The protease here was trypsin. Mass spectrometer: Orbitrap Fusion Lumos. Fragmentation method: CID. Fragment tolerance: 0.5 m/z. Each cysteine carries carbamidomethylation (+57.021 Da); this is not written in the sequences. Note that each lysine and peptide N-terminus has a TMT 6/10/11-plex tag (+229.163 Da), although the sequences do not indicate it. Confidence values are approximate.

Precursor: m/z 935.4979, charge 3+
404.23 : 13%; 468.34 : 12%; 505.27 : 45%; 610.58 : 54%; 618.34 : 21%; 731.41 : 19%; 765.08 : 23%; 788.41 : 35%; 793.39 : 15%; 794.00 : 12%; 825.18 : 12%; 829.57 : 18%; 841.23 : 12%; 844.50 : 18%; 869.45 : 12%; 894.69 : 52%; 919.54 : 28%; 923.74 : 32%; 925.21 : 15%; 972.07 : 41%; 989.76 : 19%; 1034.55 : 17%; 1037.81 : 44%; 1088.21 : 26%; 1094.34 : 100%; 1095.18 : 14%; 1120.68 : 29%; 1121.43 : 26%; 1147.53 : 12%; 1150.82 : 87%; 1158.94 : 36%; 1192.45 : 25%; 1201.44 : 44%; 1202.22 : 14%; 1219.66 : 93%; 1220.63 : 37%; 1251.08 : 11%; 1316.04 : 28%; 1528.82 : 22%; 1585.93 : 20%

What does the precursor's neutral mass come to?
Multiplying (m/z − 1.00728) by 3 gives a neutral mass of 2803.472 Da.

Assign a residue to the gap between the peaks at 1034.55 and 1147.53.
The distance between the peaks is 112.98, which fits the residue mass of leucine or isoleucine (L/I), 113.08.

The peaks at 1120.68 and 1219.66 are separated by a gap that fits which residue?
Gap 98.98: valine (V), residue mass 99.07.

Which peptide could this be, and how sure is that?
DGCLLFGQVPLVEIDGMLLTQTR
Probability correct: 99%

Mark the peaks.
- y3, 404.23
- b6++, 468.34
- y4, 505.27
- y5, 618.34
- y6, 731.41
- b12++, 765.08
- b5, 788.41
- y14++, 793.39
- b13++, 829.57
- y7-H2O, 844.50
- y8, 919.54
- b16++, 972.07
- y9, 1034.55
- b17++, 1037.81
- b18++, 1094.34
- b8, 1120.68
- y10, 1147.53
- b19++, 1150.82
- b20++, 1201.44
- b9, 1219.66
- b9 M+1, 1220.63
- b22++, 1316.04
- b12, 1528.82
- y14, 1585.93

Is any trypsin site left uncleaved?
It has none.